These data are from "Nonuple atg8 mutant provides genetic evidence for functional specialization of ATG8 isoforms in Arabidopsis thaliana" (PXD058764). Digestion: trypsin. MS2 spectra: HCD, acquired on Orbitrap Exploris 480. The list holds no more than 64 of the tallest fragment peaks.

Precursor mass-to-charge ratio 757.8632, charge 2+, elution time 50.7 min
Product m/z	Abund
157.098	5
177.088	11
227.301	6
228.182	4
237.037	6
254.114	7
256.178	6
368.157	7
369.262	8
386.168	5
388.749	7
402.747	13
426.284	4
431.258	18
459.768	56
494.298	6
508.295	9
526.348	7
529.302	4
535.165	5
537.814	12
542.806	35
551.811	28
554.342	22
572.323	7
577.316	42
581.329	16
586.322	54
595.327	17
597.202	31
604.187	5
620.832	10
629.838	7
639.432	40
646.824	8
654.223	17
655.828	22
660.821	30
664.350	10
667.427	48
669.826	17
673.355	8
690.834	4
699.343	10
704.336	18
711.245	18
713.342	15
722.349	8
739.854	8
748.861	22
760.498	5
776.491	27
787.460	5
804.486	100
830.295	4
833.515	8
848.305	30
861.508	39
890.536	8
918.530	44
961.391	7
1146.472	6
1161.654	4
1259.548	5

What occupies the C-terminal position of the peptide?
Alanine, A.

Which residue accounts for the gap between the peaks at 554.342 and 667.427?
Here the gap is 113.085, a match for leucine or isoleucine (L/I) with its residue mass of 113.084.

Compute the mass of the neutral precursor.
1513.712 Da, where the mass equals 2 times (m/z − 1.00728).

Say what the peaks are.
- y2, 177.09
- y6, 597.20
- y7, 654.22
- y8, 711.25
- y9, 848.31
- y10, 961.39
- y12, 1146.47
- y13, 1259.55
- b2, 256.18
- b3, 369.26
- b4, 426.28
- b5, 554.34
- b6, 667.43
- b7, 804.49
- b7^2, 402.75
- b8, 861.51
- b8^2, 431.26
- b9, 918.53
- b9^2, 459.77
- b10^2, 508.30
- b11^2, 551.81
- b12^2, 595.33
- b13^2, 669.83
- b14^2, 713.34
- y9-H2O, 830.30
- b7-NH3, 787.46
- b11-H2O^2, 542.81
- b12-H2O^2, 586.32
- b13-H2O^2, 660.82
- b14-H2O^2, 704.34
- a2, 228.18
- a5, 526.35
- a6, 639.43
- a7, 776.49
- a8, 833.52
- a9, 890.54
- parent-H2O^2, 748.86
- int. SC(mmts), 237.04

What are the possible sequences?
{"RVLGQLHGGPSSC(mmts)SA": 0.99}

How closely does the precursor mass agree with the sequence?
Error in ppm: -0.7 (calculated m/z 757.8638).

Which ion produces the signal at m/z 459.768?
At m/z 459.768: b9^2, corresponding to the first 9 residues (RVLGQLHGG), charge 2+.